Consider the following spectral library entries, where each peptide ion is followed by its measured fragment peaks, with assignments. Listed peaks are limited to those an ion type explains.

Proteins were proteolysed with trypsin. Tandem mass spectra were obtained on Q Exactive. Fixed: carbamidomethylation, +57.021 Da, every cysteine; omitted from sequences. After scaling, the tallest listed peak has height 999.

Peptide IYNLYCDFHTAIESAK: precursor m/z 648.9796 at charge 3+
102.056: 24 imm(E); 110.072: 106 imm(H); 120.081: 94 imm(F); 129.103: 134 y1-H2O+; 130.087: 107 y1-NH3+; 133.043: 36 imm(C(cam)); 136.076: 999 imm(Y); 147.113: 145 y1+
173.093: 18 int TA; 200.140: 258 y2-H2O+; 201.124: 12 y2-NH3+; 218.150: 65 y2+; 228.135: 79 int NL; 239.115: 32 int HT; 249.161: 352 a2+; 250.120: 13 int YN-CO
276.067: 48 int CD; 277.155: 106 b2+; 278.115: 163 int YN; 285.136: 23 int FH; 305.183: 84 y3+; 310.151: 12 int HTA; 324.102: 25 int YC; 391.198: 131 b3+
400.164: 14 int DFH; 416.215: 32 y4-H2O+; 423.235: 12 int HTAI; 434.224: 63 y4+; 439.131: 35 int YCD; 547.313: 13 y5+; 560.197: 11 int CDFH; 618.351: 54 y6+
631.288: 26 y11-NH3++; 701.382: 11 y7-H2O+; 719.392: 103 y7+; 856.451: 75 y8+; 1003.521: 38 y9+; 1118.543: 64 y10+; 1260.554: 11 y11-H2O+; 1278.577: 173 y11+
1441.648: 48 y12+
Confidence: almost certain, 99%

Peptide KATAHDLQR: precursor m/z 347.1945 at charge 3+
110.069: 999 imm(H); 112.087: 42 imm(R-NH3); 145.097: 143 int AT-CO; 155.082: 151 int AT-H2O; 158.093: 73 y1-NH3+; 173.092: 42 int AT; 175.119: 309 y1+; 181.109: 46 int AH-CO
209.104: 78 int AH; 253.093: 46 int HD; 284.161: 41 b3-NH3+; 286.152: 60 y2-NH3+; 303.178: 84 y2+; 304.143: 72 b6-NH3++; 325.673: 52 y5-H2O++; 370.196: 50 y6++
416.263: 358 y3+; 531.291: 655 y4+; 668.348: 820 y5+; 739.383: 110 y6+
Confidence: almost certain, 99%

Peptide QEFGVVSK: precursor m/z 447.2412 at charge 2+
101.070: 61 a1+; 101.108: 32 imm(K); 120.081: 999 imm(F); 129.102: 535 y1-H2O+; 130.086: 306 y1-NH3+; 147.113: 322 y1+; 157.097: 33 int GV; 187.108: 43 int VS
205.097: 94 int FG; 216.134: 119 y2-H2O+; 234.145: 489 y2+; 240.098: 134 b2-H2O+; 241.081: 54 b2-NH3+; 256.166: 30 int GVV; 304.167: 113 int FGV; 333.213: 207 y3+
387.165: 34 b3-H2O+; 388.147: 86 b3-NH3+; 432.284: 25 y4+; 444.189: 134 b4-H2O+; 489.304: 161 y5+; 543.257: 215 b5-H2O+; 636.367: 86 y6+; 642.322: 26 b6-H2O+
Confidence: almost certain, 99%

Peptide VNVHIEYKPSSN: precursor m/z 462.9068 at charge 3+
110.072: 999 imm(H); 133.061: 159 y1+; 136.076: 293 imm(Y); 186.124: 205 a2+; 203.067: 154 y2-NH3+; 214.119: 67 b2+; 220.093: 94 y2+; 254.114: 49 int PSS-H2O
272.125: 71 int PSS; 351.178: 274 int NVH; 362.182: 95 int HIE-H2O; 380.193: 96 int HIE; 387.152: 131 y4-NH3+; 404.179: 410 y4+; 406.195: 44 int IEY; 529.252: 76 y9-NH3++
824.370: 63 y7+; 937.459: 51 y8+; 1074.518: 90 y9+
Confidence: almost certain, 99%